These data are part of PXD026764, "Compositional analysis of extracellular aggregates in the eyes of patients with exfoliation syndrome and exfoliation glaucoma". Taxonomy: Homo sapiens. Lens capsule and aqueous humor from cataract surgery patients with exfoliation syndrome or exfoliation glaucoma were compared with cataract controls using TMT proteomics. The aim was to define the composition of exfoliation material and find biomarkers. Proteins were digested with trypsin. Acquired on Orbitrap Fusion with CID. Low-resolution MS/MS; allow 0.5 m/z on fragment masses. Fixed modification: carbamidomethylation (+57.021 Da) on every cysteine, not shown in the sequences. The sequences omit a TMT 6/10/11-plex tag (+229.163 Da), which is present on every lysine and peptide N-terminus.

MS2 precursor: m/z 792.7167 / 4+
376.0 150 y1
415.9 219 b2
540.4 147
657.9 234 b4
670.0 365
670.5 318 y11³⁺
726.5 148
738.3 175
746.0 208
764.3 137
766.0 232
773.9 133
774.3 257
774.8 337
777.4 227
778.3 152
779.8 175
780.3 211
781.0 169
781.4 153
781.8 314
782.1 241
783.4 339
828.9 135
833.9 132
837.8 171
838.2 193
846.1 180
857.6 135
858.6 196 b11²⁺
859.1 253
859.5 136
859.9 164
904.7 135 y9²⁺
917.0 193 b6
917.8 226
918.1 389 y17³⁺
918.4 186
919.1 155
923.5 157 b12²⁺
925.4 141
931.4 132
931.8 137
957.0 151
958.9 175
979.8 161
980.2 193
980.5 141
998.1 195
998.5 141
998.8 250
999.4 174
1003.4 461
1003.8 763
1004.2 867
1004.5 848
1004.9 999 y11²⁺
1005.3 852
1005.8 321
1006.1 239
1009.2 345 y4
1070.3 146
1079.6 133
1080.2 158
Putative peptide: ADLEMQIESLKEELAYLKK - 0.90
Monoisotopic mass: 3166.8335 Da
Precursor error: +1.3 ppm
Share of listed intensity explained: 20%
Bond coverage: 9 of 18
Protein: Keratin, type I cytoskeletal 14 (KRT14, P02533)
Location: 233-251
Observed mass: 3166.838 Da
Order taken from the database: A1-D2, L3-E4, M5-Q6, I7-E8, S9-L10, E13-A15, Y16-K18